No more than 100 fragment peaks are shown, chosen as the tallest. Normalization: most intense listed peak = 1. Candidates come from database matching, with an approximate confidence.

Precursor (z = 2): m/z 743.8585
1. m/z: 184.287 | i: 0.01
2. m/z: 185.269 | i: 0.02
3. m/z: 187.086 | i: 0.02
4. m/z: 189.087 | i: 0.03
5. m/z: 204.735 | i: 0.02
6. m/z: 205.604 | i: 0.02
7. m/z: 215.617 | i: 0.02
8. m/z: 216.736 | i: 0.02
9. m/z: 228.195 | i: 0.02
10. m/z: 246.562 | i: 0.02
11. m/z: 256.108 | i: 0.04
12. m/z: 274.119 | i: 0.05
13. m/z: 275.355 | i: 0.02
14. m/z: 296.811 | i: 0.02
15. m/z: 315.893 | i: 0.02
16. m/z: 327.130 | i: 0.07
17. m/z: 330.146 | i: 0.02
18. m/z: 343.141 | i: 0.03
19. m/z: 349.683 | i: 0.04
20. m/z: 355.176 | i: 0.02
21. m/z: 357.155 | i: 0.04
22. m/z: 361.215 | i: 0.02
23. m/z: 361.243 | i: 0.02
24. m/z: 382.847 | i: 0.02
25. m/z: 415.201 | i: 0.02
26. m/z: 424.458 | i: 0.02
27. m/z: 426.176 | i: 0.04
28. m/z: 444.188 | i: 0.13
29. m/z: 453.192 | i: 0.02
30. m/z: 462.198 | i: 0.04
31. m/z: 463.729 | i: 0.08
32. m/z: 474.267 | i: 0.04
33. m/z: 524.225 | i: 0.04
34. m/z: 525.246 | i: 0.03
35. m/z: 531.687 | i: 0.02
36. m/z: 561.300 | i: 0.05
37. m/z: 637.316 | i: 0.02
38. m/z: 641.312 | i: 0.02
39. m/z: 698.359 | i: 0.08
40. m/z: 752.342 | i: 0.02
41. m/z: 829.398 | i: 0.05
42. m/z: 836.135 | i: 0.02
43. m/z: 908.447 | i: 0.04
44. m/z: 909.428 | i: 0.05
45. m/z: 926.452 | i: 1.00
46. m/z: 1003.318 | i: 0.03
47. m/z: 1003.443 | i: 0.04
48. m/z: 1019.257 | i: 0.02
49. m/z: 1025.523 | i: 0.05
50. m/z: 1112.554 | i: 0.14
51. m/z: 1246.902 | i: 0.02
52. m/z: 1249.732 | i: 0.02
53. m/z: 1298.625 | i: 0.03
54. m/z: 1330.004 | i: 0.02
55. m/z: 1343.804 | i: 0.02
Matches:
#1 TSWSVPMHSAIDR [confident, 99%]
Formula: C64H99N19O20S | Calculated mass: 1485.7034 Da | Share of listed intensity explained: 73% | Bonds covered: 8 of 12 | Protein: Coatomer subunit beta' (SEC27, P41811) | Location: 426-438 | Organism: Saccharomyces cerevisiae | Cleavage: one end was not made by the enzyme
Peak assignments:
* 189.087 = b2
* 256.108 = int SW-18
* 274.119 = int SW
* 349.683 = y6(2+)
* 357.155 = b3-18
* 415.201 = y7(2+)
* 444.188 = b4-18
* 453.192 = int PMHS
* 462.198 = b4
* 463.729 = y8(2+)
* 474.267 = y4
* 561.300 = y5
* 637.316 = int PMHSAI
* 641.312 = y11-17(2+)
* 698.359 = y6
* 829.398 = y7
* 908.447 = y8-18
* 909.428 = y8-17
* 926.452 = y8
* 1025.523 = y9
* 1112.554 = y10
* 1298.625 = y11

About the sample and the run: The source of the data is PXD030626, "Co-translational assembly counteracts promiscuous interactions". Biological source: Saccharomyces cerevisiae. Sample conditions: material: affinity pull-down eluate. Proteolytic enzyme: trypsin. Instrument for these spectra: Orbitrap Fusion Lumos. Where isotope peaks gave a fragment's charge, it was converted to its singly charged m/z.